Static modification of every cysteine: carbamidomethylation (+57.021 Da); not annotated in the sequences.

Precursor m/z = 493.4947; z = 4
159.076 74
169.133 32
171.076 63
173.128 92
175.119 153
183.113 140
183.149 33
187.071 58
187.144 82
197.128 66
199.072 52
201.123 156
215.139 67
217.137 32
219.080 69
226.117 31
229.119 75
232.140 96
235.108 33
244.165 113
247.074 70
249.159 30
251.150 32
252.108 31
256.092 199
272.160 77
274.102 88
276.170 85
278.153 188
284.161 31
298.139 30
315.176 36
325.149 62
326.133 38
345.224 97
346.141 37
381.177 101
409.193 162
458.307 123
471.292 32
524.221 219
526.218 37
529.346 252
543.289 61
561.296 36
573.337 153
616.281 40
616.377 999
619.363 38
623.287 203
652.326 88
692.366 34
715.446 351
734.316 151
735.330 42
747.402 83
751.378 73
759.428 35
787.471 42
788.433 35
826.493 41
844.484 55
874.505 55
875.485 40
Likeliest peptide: ADFKVDKDTTVQVDMMK (prob. 0.90)
Chemical formula: C84H139N21O29S2
Mass error: +0.4 ppm
Explained intensity: 18%
Bond coverage: 5 of 16
Ion assignments:
- 524.221: y(4)
- 623.287: y(5)
- 278.153: y(2)
- 409.193: y(3)
- 734.316: y(6)-NH3
- 159.076: a(2)
- 543.289: b(5)-H2O
- 187.071: b(2)

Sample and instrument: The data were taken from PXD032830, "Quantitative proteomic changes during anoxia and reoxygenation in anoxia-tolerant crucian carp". The sample: organism: Carassius carassius. Enzymatic digestion was performed using trypsin. Acquisition instrument: Q Exactive.